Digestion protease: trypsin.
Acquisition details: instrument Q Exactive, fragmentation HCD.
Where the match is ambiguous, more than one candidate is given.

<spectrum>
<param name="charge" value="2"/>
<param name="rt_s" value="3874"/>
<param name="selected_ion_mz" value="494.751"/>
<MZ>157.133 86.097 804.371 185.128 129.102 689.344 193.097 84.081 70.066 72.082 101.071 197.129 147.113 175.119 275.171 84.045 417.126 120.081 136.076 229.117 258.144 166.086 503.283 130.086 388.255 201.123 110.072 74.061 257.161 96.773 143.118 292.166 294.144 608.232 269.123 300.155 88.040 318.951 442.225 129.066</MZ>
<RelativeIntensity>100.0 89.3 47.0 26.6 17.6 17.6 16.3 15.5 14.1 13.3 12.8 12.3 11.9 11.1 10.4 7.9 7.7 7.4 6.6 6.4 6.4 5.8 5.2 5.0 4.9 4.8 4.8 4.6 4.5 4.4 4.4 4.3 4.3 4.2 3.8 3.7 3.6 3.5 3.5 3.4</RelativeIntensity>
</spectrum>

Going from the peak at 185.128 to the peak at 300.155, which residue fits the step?
Subtraction gives 115.027, which matches the residue mass of aspartate (D) (115.027).

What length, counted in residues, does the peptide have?
Residue count: 9.

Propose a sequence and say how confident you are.
ALDGEDIQK (confident, 99%)

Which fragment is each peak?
{"84.045": "imm. E-H2O", "84.081": "imm. K-NH3", "86.097": "imm. L/I", "88.040": "imm. D", "101.071": "imm. Q", "129.102": "y1-H2O+", "130.086": "y1-NH3+", "147.113": "y1+", "157.133": "a2+", "185.128": "b2+", "201.123": "int LD-CO", "229.117": "int LD", "257.161": "y2-H2O+", "258.144": "y2-NH3+", "275.171": "y2+", "300.155": "b3+", "388.255": "y3+", "417.126": "int DGED", "503.283": "y4+", "689.344": "y6+", "804.371": "y7+"}

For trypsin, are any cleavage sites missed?
Missed sites: 0.

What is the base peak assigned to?
It is a2+ at m/z 157.133: the first 2 residues (AL), charge 1+, minus CO.

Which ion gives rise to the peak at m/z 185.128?
m/z 185.128, ion b2+, the first 2 residues (AL), charge 1+.